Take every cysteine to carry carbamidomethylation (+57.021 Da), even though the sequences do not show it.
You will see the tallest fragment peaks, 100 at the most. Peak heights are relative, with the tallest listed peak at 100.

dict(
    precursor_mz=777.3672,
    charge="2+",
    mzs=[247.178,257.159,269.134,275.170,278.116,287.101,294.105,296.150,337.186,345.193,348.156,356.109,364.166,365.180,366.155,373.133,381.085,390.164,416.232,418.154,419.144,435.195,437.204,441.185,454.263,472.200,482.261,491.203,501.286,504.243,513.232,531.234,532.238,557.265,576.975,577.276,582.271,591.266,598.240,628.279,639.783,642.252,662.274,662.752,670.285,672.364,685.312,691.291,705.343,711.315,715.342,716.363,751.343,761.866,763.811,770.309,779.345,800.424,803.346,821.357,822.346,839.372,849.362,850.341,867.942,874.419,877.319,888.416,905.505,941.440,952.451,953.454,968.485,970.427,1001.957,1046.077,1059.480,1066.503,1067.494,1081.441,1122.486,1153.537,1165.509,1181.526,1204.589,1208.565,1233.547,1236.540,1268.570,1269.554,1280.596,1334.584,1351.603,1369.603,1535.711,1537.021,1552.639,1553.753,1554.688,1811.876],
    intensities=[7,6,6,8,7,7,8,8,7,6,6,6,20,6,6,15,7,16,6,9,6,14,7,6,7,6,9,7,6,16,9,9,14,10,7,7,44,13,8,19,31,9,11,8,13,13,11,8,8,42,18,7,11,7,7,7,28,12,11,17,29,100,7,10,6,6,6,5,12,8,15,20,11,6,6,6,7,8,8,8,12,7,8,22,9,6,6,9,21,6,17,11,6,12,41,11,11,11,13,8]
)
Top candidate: AITSDNIQEFAGCK
How sure: 99%
Other possibilities: none
Calculated mass: 1552.7192 Da
Matched intensity: 31%
Backbone bonds with an ion: 9 of 13
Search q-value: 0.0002
Protein: Receptor tyrosine-protein kinase erbB-2 (Erbb2, P70424)
Organism: Mus musculus
Residues whose order the peaks leave open: A1-I2, F10-A11, G12-K14
Assignments:
y3	364.17
y5	582.27
y6	711.32
y7	839.37
y8	952.45
y9	1066.50
y10	1181.53
y10^2	591.27
y11	1268.57
y12	1369.60
y12^2	685.31
y7-H2O	821.36
y7-NH3	822.35
y12-H2O	1351.60
internal-EFA	348.16
internal-TSDN	418.15

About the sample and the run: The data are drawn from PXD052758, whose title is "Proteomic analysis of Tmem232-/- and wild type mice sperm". Source species: Mus musculus. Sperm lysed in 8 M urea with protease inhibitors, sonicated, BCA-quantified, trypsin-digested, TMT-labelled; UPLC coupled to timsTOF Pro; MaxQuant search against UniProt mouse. The enzyme used for digestion was trypsin. What were the spectra measured on? timsTOF Pro. Note that fragments of known charge are reported as if singly charged.